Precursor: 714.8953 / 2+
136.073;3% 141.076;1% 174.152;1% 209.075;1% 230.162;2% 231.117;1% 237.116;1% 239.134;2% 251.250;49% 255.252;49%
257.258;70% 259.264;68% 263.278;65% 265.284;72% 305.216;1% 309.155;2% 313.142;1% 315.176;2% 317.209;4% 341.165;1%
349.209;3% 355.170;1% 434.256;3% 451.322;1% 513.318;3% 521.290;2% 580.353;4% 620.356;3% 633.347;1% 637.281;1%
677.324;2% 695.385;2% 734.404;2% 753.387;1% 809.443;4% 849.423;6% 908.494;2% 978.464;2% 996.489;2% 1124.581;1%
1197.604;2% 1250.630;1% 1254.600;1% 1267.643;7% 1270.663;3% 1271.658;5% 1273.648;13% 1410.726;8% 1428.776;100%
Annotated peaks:
y1+: 451.322
y2+: 580.353
y3+: 695.385
y4+: 809.443
y5+: 908.494
b1+: 434.256
b2+: 521.290
b3+: 620.356
b4+: 734.404
b5+: 849.423
b6+: 978.464
parent+: 1428.776
whole tag: 305.216
Putative IDs:
1. (+304.21)-ESVNDEK(+304.21) (probable)
Modifications: a TMTpro tag on the N-terminus and a TMTpro tag on K7
Calculated mass: 1427.7753 Da
Precursor mass error: +0.5 ppm
Matched intensity: 22%
Bonds covered: 6 of 6
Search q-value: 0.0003
Precursor neutral mass: 1427.776 Da

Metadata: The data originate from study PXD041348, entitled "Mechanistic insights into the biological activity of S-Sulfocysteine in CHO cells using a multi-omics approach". The sample comes from Cricetulus griseus. Sample details: run type: fraction series; strain: CHO-K1 GS; material: cells; extract: tryptic peptides, high pH reversed-phase fraction; fraction: fraction 1. Protease for the digest: trypsin. The instrument was timsTOF Pro.